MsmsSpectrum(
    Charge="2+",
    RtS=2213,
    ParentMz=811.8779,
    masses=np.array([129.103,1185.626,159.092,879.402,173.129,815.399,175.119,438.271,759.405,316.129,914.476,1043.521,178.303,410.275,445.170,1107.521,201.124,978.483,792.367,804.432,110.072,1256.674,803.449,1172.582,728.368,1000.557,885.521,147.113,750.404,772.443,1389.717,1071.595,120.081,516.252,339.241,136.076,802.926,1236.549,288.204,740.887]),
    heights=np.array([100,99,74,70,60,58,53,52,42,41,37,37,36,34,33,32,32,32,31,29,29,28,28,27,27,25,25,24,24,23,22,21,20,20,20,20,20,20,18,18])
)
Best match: TVWEEVSGGQDIM[Oxidation]R
Probability: 99%
Chemical formula: C68H107N19O25S | Monoisotopic mass: 1621.7406 Da | Share of listed intensity explained: 43% | Cleavages seen: 7 of 13 | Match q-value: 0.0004 | Observed mass: 1621.741 Da | Order not shown by the fragments: T1-V2, G8-M13
Assignments: 159.092: imm W; 173.129: a2; 175.119: y1; 201.124: b2; 445.170: internal WEE; 516.252: b4; 728.368: y7-CH4SO; 792.367: y7; 815.399: y8-CH4SO; 879.402: y8; 914.476: y9-CH4SO; 978.483: y9; 1043.521: y10-CH4SO; 1107.521: y10; 1236.549: y11

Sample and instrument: Enzymatic digestion was performed using trypsin. The spectra come from Orbitrap Fusion Lumos, and fragmentation was by HCD.